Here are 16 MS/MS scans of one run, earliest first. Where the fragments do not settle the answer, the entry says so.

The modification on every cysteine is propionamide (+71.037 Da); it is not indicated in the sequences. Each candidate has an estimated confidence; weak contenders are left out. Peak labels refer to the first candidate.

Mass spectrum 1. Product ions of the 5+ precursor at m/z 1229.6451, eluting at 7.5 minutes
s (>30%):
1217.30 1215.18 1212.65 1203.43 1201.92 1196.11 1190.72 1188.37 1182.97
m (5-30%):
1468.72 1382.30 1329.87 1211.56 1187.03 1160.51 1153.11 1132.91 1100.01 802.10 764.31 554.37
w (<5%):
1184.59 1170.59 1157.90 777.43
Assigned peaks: no ion series assigned
Candidate: no reliable match

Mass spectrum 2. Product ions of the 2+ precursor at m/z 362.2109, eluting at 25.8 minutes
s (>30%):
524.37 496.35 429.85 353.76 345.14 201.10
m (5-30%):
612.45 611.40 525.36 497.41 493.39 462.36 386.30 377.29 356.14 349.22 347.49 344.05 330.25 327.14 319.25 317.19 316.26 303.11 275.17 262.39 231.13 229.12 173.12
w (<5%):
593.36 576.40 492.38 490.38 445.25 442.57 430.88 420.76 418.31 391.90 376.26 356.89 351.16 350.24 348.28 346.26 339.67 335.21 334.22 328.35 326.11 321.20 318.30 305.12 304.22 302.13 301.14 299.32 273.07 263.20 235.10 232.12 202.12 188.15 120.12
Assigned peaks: no ion series assigned
Candidate: not identified

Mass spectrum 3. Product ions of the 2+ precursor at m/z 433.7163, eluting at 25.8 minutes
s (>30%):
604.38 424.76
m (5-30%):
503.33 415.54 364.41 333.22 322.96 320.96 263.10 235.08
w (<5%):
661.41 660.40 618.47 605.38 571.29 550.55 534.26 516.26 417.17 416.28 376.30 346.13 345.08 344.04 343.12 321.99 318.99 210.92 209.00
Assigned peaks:
| m/z | ion |
|---|---|
| 333.22 | y3 +GEK |
| 503.33 | y5 +AV |
| 604.38 | y6 +T |
| 263.10 | b2 +DF |
| 534.26 | b5 +TAV |
| 417.17 | b4-H2O |
| 235.08 | a2 |
| 424.76 | p-H2O 2+ |
| 605.38 | y6 M+1 |
Candidate: DFTAVGEK (medium, 75%)

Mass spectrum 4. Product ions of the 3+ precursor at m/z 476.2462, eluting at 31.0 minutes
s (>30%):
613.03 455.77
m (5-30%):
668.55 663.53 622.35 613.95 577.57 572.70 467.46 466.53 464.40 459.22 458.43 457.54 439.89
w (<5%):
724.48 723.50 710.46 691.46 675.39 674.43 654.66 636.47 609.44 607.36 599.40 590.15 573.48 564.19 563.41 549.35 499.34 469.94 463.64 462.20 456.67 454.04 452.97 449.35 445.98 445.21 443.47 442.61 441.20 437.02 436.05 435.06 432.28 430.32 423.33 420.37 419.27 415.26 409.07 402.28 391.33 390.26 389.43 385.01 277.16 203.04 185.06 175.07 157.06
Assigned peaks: no ion series assigned
Candidate: not identified

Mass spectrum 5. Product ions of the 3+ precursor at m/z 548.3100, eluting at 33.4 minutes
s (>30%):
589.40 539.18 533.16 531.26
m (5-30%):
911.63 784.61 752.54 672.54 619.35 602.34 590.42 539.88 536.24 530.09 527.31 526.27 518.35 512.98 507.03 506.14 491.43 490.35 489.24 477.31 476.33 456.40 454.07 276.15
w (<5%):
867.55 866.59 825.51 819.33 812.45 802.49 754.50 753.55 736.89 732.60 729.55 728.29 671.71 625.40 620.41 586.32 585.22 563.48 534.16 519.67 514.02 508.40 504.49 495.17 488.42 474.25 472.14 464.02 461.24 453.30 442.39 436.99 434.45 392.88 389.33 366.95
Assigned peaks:
| m/z | ion |
|---|---|
| 461.24 | y5 |
| 518.35 | y6 +G |
| 619.35 | y7 +T |
| 732.60 | y8 +I |
| 812.45 | b8 |
| 911.63 | b9 +V |
| 456.40 | b9 2+ |
| 512.98 | b10 2+ +I |
| 602.34 | y7-NH3 |
| 620.41 | y7 M+1 |
Candidate: VAAGREDIVITGSGGIK (medium, 70%)

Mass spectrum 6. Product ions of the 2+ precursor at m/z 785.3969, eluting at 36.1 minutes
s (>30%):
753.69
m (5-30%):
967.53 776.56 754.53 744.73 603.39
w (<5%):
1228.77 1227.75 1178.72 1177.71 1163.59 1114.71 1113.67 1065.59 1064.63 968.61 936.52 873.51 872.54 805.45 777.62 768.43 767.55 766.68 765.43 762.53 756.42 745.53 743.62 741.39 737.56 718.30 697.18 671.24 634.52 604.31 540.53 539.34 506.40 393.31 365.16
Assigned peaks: no ion series assigned
Candidate: no confident match

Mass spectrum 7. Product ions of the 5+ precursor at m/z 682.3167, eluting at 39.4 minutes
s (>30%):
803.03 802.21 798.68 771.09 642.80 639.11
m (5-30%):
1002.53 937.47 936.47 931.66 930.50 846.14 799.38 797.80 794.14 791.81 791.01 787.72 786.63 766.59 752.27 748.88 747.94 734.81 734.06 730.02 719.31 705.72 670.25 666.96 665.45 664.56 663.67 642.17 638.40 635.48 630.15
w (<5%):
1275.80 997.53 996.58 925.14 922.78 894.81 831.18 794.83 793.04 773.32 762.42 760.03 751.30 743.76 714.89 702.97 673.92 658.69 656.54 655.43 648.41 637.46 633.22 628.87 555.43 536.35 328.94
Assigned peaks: no ion series assigned
Candidate: no reliable match

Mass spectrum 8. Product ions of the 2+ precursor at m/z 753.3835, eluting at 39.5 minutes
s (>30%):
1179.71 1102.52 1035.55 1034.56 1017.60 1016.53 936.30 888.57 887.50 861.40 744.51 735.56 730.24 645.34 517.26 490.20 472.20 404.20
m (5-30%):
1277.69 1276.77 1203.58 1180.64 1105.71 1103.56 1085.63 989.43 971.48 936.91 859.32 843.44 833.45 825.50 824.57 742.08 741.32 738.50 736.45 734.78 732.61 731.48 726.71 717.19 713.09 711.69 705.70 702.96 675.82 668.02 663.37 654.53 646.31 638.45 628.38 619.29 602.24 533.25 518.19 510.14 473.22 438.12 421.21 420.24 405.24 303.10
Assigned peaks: no ion series assigned
Candidate: unidentified

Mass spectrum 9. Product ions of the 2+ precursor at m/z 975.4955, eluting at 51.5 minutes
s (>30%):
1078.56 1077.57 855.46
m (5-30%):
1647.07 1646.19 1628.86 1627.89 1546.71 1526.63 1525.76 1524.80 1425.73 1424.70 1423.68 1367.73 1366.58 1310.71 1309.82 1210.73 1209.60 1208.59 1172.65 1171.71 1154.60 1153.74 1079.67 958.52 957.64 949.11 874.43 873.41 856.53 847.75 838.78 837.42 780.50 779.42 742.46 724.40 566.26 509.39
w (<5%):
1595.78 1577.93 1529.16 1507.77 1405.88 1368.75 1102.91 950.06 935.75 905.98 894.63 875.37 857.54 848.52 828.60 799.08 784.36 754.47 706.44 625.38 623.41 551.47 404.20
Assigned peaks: no ion series assigned
Candidate: unassigned

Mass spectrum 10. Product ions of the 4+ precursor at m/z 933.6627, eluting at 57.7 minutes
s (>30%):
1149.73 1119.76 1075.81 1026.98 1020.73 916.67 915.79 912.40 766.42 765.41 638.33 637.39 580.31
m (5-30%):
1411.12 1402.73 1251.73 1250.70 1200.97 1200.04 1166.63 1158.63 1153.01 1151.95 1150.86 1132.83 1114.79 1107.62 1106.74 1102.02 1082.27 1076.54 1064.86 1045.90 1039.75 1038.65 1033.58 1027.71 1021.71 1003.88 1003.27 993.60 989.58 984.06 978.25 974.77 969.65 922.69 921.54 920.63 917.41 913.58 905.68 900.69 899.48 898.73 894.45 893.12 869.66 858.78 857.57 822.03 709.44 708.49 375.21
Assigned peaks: no ion series assigned
Candidate: unidentified

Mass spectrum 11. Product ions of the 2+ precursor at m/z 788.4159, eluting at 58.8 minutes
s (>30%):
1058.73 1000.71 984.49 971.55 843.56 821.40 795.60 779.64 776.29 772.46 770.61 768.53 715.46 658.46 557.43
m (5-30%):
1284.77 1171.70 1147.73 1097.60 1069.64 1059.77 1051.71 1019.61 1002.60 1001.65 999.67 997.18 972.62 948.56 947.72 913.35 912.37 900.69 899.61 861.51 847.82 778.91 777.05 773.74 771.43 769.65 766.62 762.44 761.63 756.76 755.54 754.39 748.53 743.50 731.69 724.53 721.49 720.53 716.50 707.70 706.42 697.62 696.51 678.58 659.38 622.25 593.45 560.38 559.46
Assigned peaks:
| m/z | ion |
|---|---|
| 559.46 | y5 |
| 971.55 | y9 |
| 1058.73 | y10 +S |
| 1171.70 | y11 +I |
| 1284.77 | y12 +L |
| 724.53 | y13 2+ +Y |
| 1097.60 | b10-NH3 |
| 779.64 | p-H2O 2+ |
| 972.62 | y9 M+1 |
| 1059.77 | y10 M+1 |
Candidate: QYLISPSIDPLSDK (medium, 80%)

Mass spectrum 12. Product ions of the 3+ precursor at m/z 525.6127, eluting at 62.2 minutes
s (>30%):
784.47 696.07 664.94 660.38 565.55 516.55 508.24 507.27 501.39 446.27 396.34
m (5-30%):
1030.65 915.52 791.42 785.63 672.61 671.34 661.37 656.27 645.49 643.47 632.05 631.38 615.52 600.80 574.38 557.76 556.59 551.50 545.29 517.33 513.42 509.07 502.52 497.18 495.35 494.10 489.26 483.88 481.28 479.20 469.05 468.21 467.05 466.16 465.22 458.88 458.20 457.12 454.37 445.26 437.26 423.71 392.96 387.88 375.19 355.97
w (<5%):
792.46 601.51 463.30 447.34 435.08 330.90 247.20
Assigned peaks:
| m/z | ion |
|---|---|
| 631.38 | y6 |
| 557.76 | y11 2+ |
| 696.07 | y13 2+ +EF |
| 645.49 | b6 |
| 437.26 | b8 2+ +DI |
| 501.39 | y10 2+ or b10 2+ |
| 574.38 | y5 or b5 |
Candidate: ALEFLADIAGGDARR (very low, 25%)

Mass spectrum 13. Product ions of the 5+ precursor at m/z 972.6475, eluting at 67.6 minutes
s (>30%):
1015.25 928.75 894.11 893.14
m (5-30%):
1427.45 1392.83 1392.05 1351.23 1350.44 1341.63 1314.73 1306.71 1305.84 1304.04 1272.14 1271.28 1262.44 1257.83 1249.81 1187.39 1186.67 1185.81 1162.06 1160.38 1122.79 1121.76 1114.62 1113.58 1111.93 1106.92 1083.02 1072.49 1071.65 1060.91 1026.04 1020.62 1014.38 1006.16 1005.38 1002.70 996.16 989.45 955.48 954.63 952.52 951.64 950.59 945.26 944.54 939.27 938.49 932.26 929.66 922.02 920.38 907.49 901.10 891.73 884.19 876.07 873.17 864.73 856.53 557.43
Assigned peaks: no ion series assigned
Candidate: no confident match

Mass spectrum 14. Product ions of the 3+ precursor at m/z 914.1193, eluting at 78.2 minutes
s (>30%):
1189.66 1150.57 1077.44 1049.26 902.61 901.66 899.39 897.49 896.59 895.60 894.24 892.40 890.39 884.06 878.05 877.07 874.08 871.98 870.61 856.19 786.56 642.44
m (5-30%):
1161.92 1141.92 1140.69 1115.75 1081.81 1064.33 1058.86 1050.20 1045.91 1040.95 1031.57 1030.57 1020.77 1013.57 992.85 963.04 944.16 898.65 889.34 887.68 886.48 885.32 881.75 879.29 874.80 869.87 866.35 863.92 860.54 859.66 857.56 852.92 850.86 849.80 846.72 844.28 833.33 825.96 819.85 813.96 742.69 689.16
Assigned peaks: no ion series assigned
Candidate: unknown

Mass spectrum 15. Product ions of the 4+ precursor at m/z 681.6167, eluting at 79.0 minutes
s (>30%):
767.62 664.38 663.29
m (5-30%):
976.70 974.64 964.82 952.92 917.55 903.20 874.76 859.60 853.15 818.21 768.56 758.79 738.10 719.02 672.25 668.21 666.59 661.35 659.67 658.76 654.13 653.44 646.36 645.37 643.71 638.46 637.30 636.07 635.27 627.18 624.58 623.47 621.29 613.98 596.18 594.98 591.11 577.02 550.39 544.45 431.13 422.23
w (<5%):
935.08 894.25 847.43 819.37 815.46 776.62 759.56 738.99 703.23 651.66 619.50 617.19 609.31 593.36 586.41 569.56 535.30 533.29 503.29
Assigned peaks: no ion series assigned
Candidate: none found

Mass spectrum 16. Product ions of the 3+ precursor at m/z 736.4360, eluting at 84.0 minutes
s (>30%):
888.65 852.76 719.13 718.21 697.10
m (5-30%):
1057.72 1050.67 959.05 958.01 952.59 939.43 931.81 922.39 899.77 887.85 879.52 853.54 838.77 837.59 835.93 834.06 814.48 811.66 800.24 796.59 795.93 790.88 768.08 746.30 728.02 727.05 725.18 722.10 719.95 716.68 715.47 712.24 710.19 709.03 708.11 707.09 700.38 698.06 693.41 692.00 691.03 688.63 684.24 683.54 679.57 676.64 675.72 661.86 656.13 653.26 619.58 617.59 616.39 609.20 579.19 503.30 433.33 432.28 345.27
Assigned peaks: no ion series assigned
Candidate: no peptide assigned

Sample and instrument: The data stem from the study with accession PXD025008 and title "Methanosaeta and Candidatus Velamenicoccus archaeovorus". Conditions of this sample: run type: fraction series; organism: Methanosaeta and Candidatus Velamenicoccus archaeovorus (enrichment culture); material: cells; medium: methanogenic medium with limonene as carbon source; fraction: gel slice 01. The proteins had been digested by trypsin. Note that the data were acquired on LTQ Orbitrap Velos with CID fragmentation. Low-resolution MS/MS; allow 0.5 m/z on fragment masses.